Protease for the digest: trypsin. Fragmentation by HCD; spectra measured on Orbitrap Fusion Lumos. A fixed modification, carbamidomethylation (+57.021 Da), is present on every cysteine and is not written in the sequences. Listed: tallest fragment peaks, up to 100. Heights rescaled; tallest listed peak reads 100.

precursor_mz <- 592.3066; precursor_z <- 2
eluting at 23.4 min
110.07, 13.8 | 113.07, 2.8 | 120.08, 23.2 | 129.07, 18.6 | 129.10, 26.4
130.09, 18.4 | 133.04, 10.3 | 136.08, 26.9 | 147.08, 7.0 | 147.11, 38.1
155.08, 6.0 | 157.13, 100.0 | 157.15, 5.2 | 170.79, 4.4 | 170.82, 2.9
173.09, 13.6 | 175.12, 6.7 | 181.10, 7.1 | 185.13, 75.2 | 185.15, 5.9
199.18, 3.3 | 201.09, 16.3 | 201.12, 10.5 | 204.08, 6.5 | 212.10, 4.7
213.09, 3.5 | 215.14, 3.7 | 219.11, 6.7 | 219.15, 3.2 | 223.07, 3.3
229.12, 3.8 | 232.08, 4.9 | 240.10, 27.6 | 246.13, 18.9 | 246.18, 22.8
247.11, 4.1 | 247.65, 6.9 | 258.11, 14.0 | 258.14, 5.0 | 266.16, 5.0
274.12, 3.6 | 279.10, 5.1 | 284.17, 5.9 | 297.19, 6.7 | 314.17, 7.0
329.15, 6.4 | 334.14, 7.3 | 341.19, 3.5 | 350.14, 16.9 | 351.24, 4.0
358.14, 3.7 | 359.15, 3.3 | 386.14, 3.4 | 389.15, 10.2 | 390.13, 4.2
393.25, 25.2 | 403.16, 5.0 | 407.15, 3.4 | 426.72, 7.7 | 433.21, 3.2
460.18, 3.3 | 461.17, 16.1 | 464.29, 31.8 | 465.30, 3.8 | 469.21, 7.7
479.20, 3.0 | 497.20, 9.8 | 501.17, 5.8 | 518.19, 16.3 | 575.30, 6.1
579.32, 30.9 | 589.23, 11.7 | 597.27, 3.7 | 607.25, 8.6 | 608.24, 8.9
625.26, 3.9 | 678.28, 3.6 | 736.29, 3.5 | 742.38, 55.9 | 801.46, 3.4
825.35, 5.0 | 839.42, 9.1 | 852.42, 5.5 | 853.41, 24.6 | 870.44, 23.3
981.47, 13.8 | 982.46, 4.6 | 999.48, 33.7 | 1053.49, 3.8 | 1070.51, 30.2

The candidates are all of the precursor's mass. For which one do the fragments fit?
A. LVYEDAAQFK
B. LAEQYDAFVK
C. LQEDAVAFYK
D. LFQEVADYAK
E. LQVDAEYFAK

The peptide is LAEQYDAFVK (B).

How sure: near certain
Annotated peaks:
a2: 157.13
b2: 185.13
y6: 742.38
y1: 147.11
y8: 999.48
y4: 464.29
y5: 579.32
y9: 1070.51
int EQ-18: 240.10
Imm-Y: 136.08
y1-18: 129.10
y3: 393.25
y7-17: 853.41
y7: 870.44
Imm-F: 120.08
y2: 246.18
y1-17: 130.09
int YDA: 350.14
int AE: 201.09
int EQ: 258.11
y8-18: 981.47
int AE-28: 173.09
int YDAF: 497.20
y7-18^2+: 426.72
int DAF: 334.14
b3: 314.17
int AF: 219.11
int AEQ: 329.15
y7-18: 852.42
int YD: 279.10
y8-17: 982.46
y9-17: 1053.49
int QYD: 407.15
int DAFV: 433.21